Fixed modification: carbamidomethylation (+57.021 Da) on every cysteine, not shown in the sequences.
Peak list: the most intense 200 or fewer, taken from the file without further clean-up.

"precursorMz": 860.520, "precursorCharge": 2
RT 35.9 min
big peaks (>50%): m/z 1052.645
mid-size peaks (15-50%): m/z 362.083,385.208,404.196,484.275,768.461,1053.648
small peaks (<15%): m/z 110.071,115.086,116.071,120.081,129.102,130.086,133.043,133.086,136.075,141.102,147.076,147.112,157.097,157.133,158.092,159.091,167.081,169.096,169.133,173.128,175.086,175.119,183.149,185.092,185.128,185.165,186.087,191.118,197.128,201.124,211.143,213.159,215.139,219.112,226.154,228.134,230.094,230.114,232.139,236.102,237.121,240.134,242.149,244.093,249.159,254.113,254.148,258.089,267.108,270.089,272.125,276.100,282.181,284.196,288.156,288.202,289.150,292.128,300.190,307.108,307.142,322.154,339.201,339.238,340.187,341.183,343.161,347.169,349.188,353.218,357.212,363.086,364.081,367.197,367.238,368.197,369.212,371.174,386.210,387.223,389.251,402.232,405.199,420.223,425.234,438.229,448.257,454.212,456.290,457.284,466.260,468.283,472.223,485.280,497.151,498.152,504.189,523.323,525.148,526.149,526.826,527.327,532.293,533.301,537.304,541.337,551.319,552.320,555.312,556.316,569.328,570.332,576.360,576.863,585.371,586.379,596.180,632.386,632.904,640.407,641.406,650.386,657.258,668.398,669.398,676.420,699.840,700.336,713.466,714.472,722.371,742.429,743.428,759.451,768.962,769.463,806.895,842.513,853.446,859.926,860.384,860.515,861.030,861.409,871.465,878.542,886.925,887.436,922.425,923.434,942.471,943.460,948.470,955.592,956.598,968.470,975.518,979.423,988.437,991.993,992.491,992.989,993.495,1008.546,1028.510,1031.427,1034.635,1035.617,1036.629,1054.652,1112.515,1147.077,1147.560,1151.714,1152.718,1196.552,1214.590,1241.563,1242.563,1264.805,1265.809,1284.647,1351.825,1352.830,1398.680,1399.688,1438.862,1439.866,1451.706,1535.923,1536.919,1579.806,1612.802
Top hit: ALPSSLVPLEKPVTLR
Chance of being right: 99%
PTMs: none; Formula: C79H138N20O22; Monoisotopic mass: 1719.0295 Da; Explained intensity: 58%; From protein: Platelet glycoprotein VI (GP6, Q9HCN6); Protein positions: 32-47; Organism: Homo sapiens; Precursor neutral mass: 1719.025 Da; Order not fixed by the main ion series: A1-L2, P12-V13
Assignments:
mz,ion
157.097,internal PS-CO
157.133,a2
158.092,y1-NH3
167.081,internal PS-H2O
169.133,internal VP-CO
173.128,internal SL-CO
175.119,y1
183.149,internal LP-CO
185.092,internal PS
185.128,b2
185.165,internal LV-CO
197.128,internal VP
201.124,internal SL
211.143,internal LP
213.159,internal LV
215.139,internal TL
226.154,internal KP
254.113,internal PSS-H2O
272.125,internal PSS
282.181,b3
288.156,internal SSL
288.202,y2
300.190,internal SLV
340.187,internal PLE
369.212,b4
385.208,internal LPSS
386.210,internal LPSS M+1
387.223,internal SSLV
389.251,y3
468.283,internal PLEK
484.275,internal PSSLV
485.280,internal PSSLV M+1
526.826,y9²⁺
527.327,y9²⁺ M+1
541.337,a6
551.319,b6-H2O
552.320,b6-H2O M+1
569.328,b6
570.332,b6 M+1
576.360,y10²⁺
576.863,y10²⁺ M+1
585.371,y5
586.379,y5 M+1
632.904,y11²⁺
650.386,b7-H2O
668.398,b7
669.398,b7 M+1
676.420,y12²⁺
713.466,y6
714.472,y6 M+1
759.451,y14-H2O²⁺
768.461,y14²⁺
768.962,y14²⁺ M+1
769.463,y14²⁺ M+2
842.513,y7
860.515,p²⁺
878.542,b9
955.592,y8
956.598,y8 M+1
1034.635,y9-H2O
1035.617,y9-NH3
1036.629,y9-NH3 M+1
1052.645,y9
1053.648,y9 M+1
1054.652,y9 M+2
1151.714,y10
1152.718,y10 M+1
1264.805,y11
1265.809,y11 M+1
1351.825,y12
1352.830,y12 M+1
1438.862,y13
1439.866,y13 M+1
1535.923,y14
1536.919,y14 M+1

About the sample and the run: Organism(s): Homo sapiens. Sample details: material: urine; clinical group: healthy; extract: protein fraction (ultrafiltration retentate, digested); fraction: fraction 6; method: LC-MS/MS, Q Exactive. The data were collected using HCD fragmentation.